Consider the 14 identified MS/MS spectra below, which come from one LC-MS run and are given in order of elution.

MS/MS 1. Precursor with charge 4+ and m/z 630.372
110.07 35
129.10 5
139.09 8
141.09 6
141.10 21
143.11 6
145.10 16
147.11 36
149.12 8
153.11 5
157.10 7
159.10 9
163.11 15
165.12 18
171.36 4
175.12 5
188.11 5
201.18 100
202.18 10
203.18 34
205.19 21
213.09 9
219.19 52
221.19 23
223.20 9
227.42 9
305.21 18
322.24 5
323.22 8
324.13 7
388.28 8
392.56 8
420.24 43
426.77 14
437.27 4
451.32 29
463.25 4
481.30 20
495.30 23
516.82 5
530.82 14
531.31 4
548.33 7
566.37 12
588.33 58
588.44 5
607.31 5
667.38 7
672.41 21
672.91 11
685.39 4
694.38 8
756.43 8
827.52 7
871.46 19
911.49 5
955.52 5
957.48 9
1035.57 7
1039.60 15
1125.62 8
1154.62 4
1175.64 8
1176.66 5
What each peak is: [(110.07, "imm(H)"), (324.13, "internal HAD"), (392.56, "b5(3+)"), (420.24, "b1"), (426.77, "b2(2+)"), (451.32, "y1"), (463.25, "b7(3+)"), (495.30, "b3(2+)"), (530.82, "b4(2+)"), (566.37, "y4(2+)"), (588.33, "b5(2+)"), (672.41, "y6(2+)"), (694.38, "b7(2+)"), (756.43, "y8-H2O(2+)"), (1175.64, "b5")]
Ranked matches:
1. [iTRAQ8plex]-DK[iTRAQ8plex]HADPDFTK[iTRAQ8plex]K[iTRAQ8plex], firm, 99%

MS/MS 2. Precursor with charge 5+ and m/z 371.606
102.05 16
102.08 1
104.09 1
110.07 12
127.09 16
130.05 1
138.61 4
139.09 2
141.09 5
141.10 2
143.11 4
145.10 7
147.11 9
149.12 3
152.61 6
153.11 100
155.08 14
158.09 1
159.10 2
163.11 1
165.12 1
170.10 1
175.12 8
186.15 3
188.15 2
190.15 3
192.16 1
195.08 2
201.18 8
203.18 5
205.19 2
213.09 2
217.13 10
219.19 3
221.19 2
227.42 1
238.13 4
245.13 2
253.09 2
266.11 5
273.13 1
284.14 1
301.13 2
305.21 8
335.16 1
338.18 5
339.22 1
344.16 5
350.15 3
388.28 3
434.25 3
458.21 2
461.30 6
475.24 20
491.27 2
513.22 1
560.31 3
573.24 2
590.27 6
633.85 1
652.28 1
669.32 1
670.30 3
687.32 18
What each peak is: [(102.05, "imm(E)"), (110.07, "imm(H)"), (158.09, "y1-NH3"), (175.12, "y1"), (238.13, "y3(2+)"), (335.16, "y5-H2O(2+)"), (338.18, "y2"), (344.16, "y5(2+)"), (350.15, "internal PDH"), (434.25, "b1"), (458.21, "y3-NH3"), (475.24, "y3"), (491.27, "b2"), (560.31, "y6(2+)"), (573.24, "y4-NH3"), (590.27, "y4"), (633.85, "y7(2+)"), (669.32, "y5-H2O"), (670.30, "y5-NH3"), (687.32, "y5")]
Ranked matches:
1. [iTRAQ8plex]-EGPFK[iTRAQ8plex]PDHYR, firm, 99%

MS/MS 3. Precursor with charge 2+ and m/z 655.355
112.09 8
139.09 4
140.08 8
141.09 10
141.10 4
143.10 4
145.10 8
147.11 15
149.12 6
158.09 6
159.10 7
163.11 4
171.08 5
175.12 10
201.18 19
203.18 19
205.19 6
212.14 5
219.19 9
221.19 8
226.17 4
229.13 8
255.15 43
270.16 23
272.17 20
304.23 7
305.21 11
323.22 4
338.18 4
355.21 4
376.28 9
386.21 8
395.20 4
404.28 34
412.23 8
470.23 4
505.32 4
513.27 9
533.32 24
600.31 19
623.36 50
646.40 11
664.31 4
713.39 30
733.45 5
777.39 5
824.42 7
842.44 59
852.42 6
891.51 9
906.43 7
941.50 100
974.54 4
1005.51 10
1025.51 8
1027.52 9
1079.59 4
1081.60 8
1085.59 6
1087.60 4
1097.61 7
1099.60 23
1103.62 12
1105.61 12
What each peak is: [(112.09, "imm(R-NH3)"), (158.09, "y1-NH3"), (175.12, "y1"), (255.15, "y2-NH3"), (272.17, "y2"), (355.21, "y3-CH4SO"), (376.28, "a1"), (404.28, "b1"), (412.23, "y4-CH4SO"), (505.32, "a2"), (533.32, "b2"), (600.31, "y6-CH4SO"), (623.36, "prec-CH4SO(2+)"), (646.40, "b3"), (664.31, "y6"), (713.39, "y7-CH4SO"), (733.45, "b4"), (777.39, "y7"), (842.44, "y8-CH4SO"), (891.51, "b6"), (906.43, "y8"), (974.54, "b7-CH4SO")]
Ranked matches:
1. [iTRAQ8plex]-VELSTGM[Oxidation]PR, firm, 99%

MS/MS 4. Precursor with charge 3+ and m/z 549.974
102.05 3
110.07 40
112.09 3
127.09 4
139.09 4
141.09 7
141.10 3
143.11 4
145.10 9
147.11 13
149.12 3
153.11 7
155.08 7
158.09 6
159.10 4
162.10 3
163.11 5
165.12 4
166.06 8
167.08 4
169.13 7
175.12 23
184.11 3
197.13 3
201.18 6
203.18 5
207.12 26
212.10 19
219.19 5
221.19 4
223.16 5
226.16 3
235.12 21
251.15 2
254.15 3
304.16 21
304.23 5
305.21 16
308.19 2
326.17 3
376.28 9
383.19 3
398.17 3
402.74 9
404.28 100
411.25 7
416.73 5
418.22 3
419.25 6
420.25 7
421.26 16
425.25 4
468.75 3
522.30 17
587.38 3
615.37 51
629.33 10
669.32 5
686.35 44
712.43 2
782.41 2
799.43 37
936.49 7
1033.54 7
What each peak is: [(102.05, "imm(E)"), (110.07, "imm(H)"), (112.09, "imm(R-NH3)"), (127.09, "internal GP-CO"), (155.08, "internal GP"), (158.09, "y1-NH3"), (169.13, "internal PV-CO"), (175.12, "y1"), (184.11, "internal PN-CO"), (197.13, "internal PV"), (207.12, "internal PH-CO"), (212.10, "internal PN"), (223.16, "internal HL-CO"), (235.12, "internal PH"), (251.15, "internal HL"), (254.15, "internal GPV"), (304.16, "y2"), (326.17, "internal PVE"), (376.28, "a1"), (383.19, "internal GPVE"), (404.28, "b1"), (416.73, "b5-NH3(2+)"), (425.25, "b5(2+)"), (468.75, "y8(2+)"), (587.38, "a3"), (615.37, "b3"), (629.33, "y5"), (669.32, "y6-NH3"), (686.35, "y6"), (712.43, "b4"), (782.41, "y7-NH3"), (799.43, "y7"), (936.49, "y8"), (1033.54, "y9")]
Ranked matches:
1. [iTRAQ8plex]-VPNPHLGPVEER, firm, 99%

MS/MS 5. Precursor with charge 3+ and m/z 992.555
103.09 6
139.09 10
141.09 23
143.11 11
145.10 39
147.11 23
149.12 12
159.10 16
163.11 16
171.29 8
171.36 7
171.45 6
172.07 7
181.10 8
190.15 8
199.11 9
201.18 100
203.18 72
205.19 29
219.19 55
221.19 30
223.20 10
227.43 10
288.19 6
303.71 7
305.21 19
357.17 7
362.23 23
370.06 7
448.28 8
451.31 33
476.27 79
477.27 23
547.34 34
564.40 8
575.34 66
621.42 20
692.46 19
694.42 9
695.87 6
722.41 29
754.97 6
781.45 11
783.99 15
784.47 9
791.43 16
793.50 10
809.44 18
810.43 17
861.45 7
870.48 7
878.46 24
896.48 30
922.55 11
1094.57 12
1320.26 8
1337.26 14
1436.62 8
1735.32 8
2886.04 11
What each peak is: [(305.21, "intact tag"), (362.23, "b1"), (448.28, "a2"), (451.31, "y1"), (476.27, "b2"), (547.34, "a3"), (564.40, "y2"), (575.34, "b3"), (621.42, "y3"), (692.46, "y4"), (694.42, "a4"), (722.41, "b4"), (781.45, "a5"), (791.43, "b5-H2O"), (793.50, "y5"), (809.44, "b5"), (878.46, "b6-H2O"), (896.48, "b6"), (922.55, "y6"), (1094.57, "b8")]
Ranked matches:
1. [iTRAQ8plex]-GNVFSSPTASGTPNK[iTRAQ8plex]ETAGLK[iTRAQ8plex], firm, 99%

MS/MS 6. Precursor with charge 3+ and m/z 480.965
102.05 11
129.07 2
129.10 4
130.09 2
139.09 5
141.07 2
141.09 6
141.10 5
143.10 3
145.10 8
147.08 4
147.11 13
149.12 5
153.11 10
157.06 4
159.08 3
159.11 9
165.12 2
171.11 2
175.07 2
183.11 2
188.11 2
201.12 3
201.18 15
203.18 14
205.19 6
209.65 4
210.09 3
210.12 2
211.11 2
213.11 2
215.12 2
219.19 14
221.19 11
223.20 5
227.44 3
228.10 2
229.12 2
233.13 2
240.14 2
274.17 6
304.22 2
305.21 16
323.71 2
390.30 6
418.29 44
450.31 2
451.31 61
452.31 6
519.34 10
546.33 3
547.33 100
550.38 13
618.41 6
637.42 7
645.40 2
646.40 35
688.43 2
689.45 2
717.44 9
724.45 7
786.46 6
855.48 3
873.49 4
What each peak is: [(102.05, "imm(E)"), (141.07, "internal AS-H2O"), (147.08, "internal SS-CO"), (157.06, "internal SS-H2O"), (159.08, "internal AS"), (171.11, "internal VA"), (175.07, "internal SS"), (305.21, "intact tag"), (390.30, "a1"), (418.29, "b1"), (451.31, "y1"), (519.34, "a2"), (547.33, "b2"), (550.38, "y2"), (618.41, "a3"), (637.42, "y3"), (646.40, "b3"), (689.45, "a4"), (717.44, "b4"), (724.45, "y4"), (786.46, "b5-H2O"), (873.49, "b6-H2O")]
Ranked matches:
1. [iTRAQ8plex]-IEVASSVK[iTRAQ8plex], firm, 99%

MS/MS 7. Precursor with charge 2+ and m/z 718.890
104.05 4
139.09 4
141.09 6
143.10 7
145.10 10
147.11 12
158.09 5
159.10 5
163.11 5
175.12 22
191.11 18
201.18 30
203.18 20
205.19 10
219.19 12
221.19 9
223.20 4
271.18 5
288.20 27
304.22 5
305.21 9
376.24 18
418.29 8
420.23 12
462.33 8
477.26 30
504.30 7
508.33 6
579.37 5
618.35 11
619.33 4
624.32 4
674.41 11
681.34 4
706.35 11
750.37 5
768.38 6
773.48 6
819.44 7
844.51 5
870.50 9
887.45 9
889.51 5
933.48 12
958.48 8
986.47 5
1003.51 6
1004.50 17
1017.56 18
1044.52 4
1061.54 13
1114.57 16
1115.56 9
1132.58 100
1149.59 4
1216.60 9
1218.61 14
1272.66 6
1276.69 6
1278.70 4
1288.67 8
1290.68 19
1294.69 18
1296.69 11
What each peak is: [(104.05, "imm(M)"), (158.09, "y1-NH3"), (175.12, "y1"), (271.18, "y2-NH3"), (288.20, "y2"), (504.30, "b2"), (618.35, "b3"), (619.33, "y5"), (706.35, "y6"), (819.44, "y7"), (889.51, "b6"), (933.48, "y8"), (1003.51, "b7-NH3"), (1044.52, "y9-NH3"), (1061.54, "y9"), (1149.59, "b8")]
Ranked matches:
1. [iTRAQ8plex]-AQNLSAMEIR, firm, 99%

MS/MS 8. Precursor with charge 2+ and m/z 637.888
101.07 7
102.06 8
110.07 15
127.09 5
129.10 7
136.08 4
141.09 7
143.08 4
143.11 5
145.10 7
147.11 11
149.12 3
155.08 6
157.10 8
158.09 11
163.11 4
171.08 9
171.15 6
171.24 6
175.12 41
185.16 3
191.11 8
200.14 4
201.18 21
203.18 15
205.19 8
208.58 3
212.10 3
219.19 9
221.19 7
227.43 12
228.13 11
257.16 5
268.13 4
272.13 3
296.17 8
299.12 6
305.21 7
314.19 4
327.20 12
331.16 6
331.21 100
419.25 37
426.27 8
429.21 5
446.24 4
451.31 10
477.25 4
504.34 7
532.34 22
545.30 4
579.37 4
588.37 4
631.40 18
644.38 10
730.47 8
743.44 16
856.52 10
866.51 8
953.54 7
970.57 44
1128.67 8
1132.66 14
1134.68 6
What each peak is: [(129.10, "internal GV-CO"), (157.10, "internal GV"), (158.09, "y1-NH3"), (175.12, "y1"), (257.16, "y2-NH3"), (272.13, "internal VDG"), (314.19, "y3-NH3"), (331.21, "y3"), (419.25, "b1"), (429.21, "y4-NH3"), (446.24, "y4"), (504.34, "a2"), (532.34, "b2"), (545.30, "y5"), (631.40, "b3"), (644.38, "y6"), (730.47, "b4"), (743.44, "y7"), (856.52, "y8")]
Ranked matches:
1. [iTRAQ8plex]-NIVVVDGVR, firm, 99%

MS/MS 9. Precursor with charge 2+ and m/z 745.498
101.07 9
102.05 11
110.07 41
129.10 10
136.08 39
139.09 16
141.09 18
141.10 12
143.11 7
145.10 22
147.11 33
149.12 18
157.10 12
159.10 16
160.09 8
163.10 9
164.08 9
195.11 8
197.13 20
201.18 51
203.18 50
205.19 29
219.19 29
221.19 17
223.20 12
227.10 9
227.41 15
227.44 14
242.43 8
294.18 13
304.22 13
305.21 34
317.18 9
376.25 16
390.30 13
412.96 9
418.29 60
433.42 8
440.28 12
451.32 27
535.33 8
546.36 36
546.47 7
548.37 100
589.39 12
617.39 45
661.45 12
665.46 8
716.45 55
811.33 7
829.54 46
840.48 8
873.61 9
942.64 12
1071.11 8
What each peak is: [(101.07, "imm(Q)"), (305.21, "intact tag"), (390.30, "a1"), (418.29, "b1"), (451.32, "y1"), (546.36, "b2"), (548.37, "y2"), (589.39, "a3"), (617.39, "b3"), (661.45, "y3"), (829.54, "b5"), (873.61, "y5"), (942.64, "b6")]
Ranked matches:
1. [iTRAQ8plex]-LQALVLPK[iTRAQ8plex], good, 90%

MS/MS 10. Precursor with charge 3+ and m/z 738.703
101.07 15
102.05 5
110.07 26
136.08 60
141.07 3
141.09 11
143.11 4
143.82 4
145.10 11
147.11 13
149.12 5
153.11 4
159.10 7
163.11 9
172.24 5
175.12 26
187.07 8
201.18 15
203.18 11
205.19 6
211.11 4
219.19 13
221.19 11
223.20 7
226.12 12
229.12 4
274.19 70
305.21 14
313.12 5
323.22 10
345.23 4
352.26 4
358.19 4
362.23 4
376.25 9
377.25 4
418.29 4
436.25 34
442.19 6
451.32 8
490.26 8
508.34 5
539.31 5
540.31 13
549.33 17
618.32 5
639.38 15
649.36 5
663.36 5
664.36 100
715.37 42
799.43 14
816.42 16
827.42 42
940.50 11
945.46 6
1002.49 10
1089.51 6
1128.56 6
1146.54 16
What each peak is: [(101.07, "imm(Q)"), (102.05, "imm(E)"), (136.08, "imm(Y)"), (175.12, "y1"), (187.07, "internal GE"), (226.12, "internal PQ"), (229.12, "internal LD"), (274.19, "y2"), (358.19, "y6(2+)"), (436.25, "b1"), (442.19, "internal PQTD"), (490.26, "y4"), (549.33, "b2"), (618.32, "y5"), (664.36, "b3"), (715.37, "y6"), (799.43, "a4"), (816.42, "y7"), (827.42, "b4"), (940.50, "b5"), (945.46, "y8"), (1002.49, "y9"), (1089.51, "y10"), (1146.54, "y11")]
Ranked matches:
1. [iTRAQ8plex]-MLDYLQGSGETPQTDVR, firm, 99%

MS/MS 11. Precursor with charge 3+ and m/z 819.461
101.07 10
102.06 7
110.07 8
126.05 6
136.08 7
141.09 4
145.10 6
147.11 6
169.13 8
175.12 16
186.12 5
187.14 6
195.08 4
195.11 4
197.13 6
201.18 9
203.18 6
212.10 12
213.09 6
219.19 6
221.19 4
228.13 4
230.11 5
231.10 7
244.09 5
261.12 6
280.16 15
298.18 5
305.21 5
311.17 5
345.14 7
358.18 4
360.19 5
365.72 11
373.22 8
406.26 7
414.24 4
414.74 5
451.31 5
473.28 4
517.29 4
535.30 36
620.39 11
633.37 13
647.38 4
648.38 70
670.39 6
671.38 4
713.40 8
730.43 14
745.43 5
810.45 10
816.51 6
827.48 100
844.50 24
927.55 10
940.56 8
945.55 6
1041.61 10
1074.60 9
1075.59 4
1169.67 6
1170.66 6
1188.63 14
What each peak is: [(101.07, "imm(Q)"), (102.06, "imm(E)"), (136.08, "imm(Y)"), (169.13, "internal PV-CO"), (175.12, "y1"), (195.11, "internal PP"), (197.13, "internal PV"), (212.10, "internal QT-H2O"), (213.09, "internal TE-H2O"), (228.13, "internal VQ"), (230.11, "internal QT"), (231.10, "internal TE"), (244.09, "internal EN"), (261.12, "internal PY"), (280.16, "internal PVT-H2O"), (298.18, "internal PVT"), (345.14, "internal TEN"), (358.18, "internal PPY"), (360.19, "internal PYV"), (365.72, "y6(2+)"), (406.26, "b1"), (414.24, "y7(2+)"), (517.29, "b2-H2O"), (535.30, "b2"), (620.39, "a3"), (633.37, "y5"), (648.38, "b3"), (713.40, "y6-NH3"), (730.43, "y6"), (745.43, "b4"), (810.45, "y7-NH3"), (816.51, "a5"), (827.48, "y7"), (844.50, "b5"), (927.55, "b6-H2O"), (940.56, "y8"), (945.55, "b6"), (1041.61, "y9"), (1074.60, "b7"), (1169.67, "y10"), (1188.63, "b8")]
Ranked matches:
1. [iTRAQ8plex]-TELPVTENVQTIPPPYVVR, firm, 99%

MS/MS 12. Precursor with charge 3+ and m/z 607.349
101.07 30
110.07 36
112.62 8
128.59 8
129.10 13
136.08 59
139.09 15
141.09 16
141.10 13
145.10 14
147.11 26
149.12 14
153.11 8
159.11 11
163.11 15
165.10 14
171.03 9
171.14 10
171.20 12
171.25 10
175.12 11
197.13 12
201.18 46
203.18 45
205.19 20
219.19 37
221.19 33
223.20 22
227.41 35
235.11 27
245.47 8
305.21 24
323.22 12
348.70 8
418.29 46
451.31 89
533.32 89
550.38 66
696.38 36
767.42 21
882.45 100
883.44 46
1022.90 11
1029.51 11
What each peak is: [(101.07, "imm(Q)"), (136.08, "imm(Y)"), (235.11, "internal YA"), (305.21, "intact tag"), (418.29, "b1"), (451.31, "y1"), (533.32, "b2"), (550.38, "y2"), (696.38, "b3"), (767.42, "b4"), (882.45, "b5"), (1029.51, "b6")]
Ranked matches:
1. [iTRAQ8plex]-LDYADFQIVK[iTRAQ8plex], firm, 99%

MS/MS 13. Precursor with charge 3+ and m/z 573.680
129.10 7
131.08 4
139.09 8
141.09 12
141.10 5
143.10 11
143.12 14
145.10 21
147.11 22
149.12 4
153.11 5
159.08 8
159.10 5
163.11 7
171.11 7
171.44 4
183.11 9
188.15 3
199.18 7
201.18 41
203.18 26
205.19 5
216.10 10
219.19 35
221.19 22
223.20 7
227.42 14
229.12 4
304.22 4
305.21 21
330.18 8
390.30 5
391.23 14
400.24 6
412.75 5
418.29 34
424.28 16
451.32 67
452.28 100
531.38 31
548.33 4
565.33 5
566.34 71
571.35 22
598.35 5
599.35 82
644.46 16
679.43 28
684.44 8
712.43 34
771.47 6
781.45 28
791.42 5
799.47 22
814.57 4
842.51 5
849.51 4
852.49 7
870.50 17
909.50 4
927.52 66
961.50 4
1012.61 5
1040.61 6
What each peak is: [(131.08, "internal SA-CO"), (159.08, "internal SA"), (171.11, "internal GL"), (216.10, "internal SAG"), (229.12, "internal ID"), (305.21, "intact tag"), (424.28, "a1"), (451.32, "y1"), (452.28, "b1"), (548.33, "y2-H2O"), (566.34, "y2"), (571.35, "a2"), (599.35, "b2"), (679.43, "y3"), (684.44, "a3"), (712.43, "b3"), (781.45, "b4-H2O"), (799.47, "b4"), (852.49, "b5-H2O"), (870.50, "b5"), (909.50, "b6-H2O"), (927.52, "b6"), (1012.61, "a7"), (1040.61, "b7")]
Ranked matches:
1. [iTRAQ8plex]-FFLSAGLIDK[iTRAQ8plex], firm, 99%

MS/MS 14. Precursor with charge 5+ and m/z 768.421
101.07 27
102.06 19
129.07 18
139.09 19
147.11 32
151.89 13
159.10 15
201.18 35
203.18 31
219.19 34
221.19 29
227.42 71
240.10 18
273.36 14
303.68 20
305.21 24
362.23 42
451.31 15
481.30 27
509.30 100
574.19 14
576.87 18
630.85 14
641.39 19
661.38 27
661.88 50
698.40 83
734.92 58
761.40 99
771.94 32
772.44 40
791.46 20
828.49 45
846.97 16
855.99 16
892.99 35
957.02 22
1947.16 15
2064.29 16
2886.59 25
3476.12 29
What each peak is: [(101.07, "imm(Q)"), (102.06, "imm(E)"), (129.07, "internal GA"), (305.21, "intact tag"), (362.23, "b1"), (481.30, "a2"), (509.30, "b2"), (661.38, "y10(2+)"), (698.40, "b7(2+)"), (734.92, "y11(2+)"), (761.40, "y7"), (771.94, "b8(2+)"), (772.44, "b8(2+) iso1"), (791.46, "y12(2+)"), (828.49, "b9(2+)"), (846.97, "y13-NH3(2+)"), (892.99, "b10(2+)"), (957.02, "b11(2+)")]
Ranked matches:
1. [iTRAQ8plex]-GFPIK[iTRAQ8plex]EDFLEQSEQLFGAK[iTRAQ8plex]PMSLTGR, good, 90%

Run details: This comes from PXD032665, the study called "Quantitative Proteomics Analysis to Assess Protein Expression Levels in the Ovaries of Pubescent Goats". The sample comes from Capra hircus. Sample conditions: strain: Anhui white goat; material: ovary; itraq mix: prepubertal and pubertal ovaries. Proteins were cut into peptides with trypsin. Note that the instrument was Q Exactive HF.